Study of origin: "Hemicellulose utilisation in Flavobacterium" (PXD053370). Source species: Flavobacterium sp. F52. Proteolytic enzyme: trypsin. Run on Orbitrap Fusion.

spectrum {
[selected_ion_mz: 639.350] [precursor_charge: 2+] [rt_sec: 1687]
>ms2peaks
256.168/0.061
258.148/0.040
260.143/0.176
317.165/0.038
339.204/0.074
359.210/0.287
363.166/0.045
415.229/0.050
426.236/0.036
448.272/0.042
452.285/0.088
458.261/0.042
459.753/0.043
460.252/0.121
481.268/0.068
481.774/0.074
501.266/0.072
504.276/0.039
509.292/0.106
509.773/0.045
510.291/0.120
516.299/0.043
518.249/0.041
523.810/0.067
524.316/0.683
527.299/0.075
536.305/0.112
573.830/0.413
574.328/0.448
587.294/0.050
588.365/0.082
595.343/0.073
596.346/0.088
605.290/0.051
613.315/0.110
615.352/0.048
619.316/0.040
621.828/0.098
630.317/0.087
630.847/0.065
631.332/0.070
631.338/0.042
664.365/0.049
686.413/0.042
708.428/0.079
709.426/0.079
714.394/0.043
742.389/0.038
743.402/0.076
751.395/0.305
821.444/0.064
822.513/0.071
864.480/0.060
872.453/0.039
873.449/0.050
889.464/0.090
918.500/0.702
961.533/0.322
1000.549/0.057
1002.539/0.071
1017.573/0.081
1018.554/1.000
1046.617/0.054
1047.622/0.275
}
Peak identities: 258.148 y2-H2O; 260.143 b2; 317.165 b3; 363.166 internal-SQF; 426.236 internal-PISQ; 481.268 y8 2+; 481.774 y8 2+ iso1; 501.266 y9-NH3 2+; 509.292 b5-H2O; 509.773 y9 2+; 527.299 b5; 536.305 y4; 573.830 y10 2+; 574.328 y10 2+ iso1; 664.365 y5; 714.394 a7; 742.389 b7; 751.395 y6; 864.480 y7; 889.464 b8; 961.533 y8; 1000.549 y9-H2O; 1002.539 b9; 1018.554 y9
Best match: MKGPISQFIEK
Certainty: 99%
Modified residues: none; Calculated mass: 1276.6849 Da; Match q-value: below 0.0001; Measured neutral mass: 1276.685 Da